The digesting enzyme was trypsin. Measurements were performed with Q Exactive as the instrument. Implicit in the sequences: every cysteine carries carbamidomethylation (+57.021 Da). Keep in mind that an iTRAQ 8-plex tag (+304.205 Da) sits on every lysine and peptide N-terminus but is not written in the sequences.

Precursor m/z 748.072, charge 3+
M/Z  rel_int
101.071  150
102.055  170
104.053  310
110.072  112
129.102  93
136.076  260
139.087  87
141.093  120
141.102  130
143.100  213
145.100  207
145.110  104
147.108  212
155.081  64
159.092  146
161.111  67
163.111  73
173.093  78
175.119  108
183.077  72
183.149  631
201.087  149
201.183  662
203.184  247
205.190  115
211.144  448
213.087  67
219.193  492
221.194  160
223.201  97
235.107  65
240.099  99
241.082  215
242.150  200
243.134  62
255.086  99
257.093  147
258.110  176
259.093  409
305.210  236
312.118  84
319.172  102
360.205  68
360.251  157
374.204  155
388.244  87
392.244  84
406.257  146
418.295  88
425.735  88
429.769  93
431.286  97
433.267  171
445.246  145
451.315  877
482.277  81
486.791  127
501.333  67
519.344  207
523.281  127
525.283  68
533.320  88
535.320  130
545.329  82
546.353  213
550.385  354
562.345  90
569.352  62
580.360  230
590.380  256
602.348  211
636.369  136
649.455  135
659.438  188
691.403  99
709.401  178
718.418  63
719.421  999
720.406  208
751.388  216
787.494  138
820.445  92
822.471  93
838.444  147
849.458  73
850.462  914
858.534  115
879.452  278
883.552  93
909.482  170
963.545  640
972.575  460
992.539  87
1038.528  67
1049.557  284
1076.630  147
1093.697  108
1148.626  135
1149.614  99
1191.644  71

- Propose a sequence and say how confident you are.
  TLAEMLLQEAEEEK, probability 0.99

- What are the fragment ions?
  immonium Q 101.071, immonium E 102.055, immonium M 104.053, whole tag 305.210, b1 406.257, y1 451.315, b2-H2O 501.333, b2 519.344, y2-H2O 562.345, y2 580.360, b3 590.380, y3 709.401, b4 719.421, a5 822.471, y4 838.444, b5 850.462, y5 909.482, b6 963.545, y6 1038.528, b7 1076.630

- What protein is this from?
  Olfactomedin-like protein 1 (OLFML1, Q6UWY5), residues 118 to 131.

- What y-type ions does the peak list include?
  y1, y2, y3, y4, y5 and y6.

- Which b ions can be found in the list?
  b1, b2, b3, b4, b5, b6 and b7.